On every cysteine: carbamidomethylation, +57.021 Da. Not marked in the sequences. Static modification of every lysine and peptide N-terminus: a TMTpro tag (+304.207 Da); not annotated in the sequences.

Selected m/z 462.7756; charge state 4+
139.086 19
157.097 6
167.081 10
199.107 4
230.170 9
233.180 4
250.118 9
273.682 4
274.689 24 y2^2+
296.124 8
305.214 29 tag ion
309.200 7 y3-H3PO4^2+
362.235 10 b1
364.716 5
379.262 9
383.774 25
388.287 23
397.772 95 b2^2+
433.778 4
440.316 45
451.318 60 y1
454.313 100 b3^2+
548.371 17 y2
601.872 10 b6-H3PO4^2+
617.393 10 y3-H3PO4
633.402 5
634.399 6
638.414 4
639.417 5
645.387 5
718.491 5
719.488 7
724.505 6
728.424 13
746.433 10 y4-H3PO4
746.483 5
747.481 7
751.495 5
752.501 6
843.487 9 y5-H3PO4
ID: GKLPES(+79.97)PK
Match confidence: 0.99
Molecular formula: C62[13C]21H142N13[15N]6O24P
Calculated monoisotopic mass: 1847.0739 Da
Intensity explained: 59%
Backbone bonds with an ion: 5 of 7
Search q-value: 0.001
Stretches of unproven order: P4-S6

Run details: Taxonomy: Homo sapiens. Sample details: method: TMTpro 18-plex, Orbitrap HCD MS2. Cleavage enzyme: trypsin. Peptides were fragmented with HCD.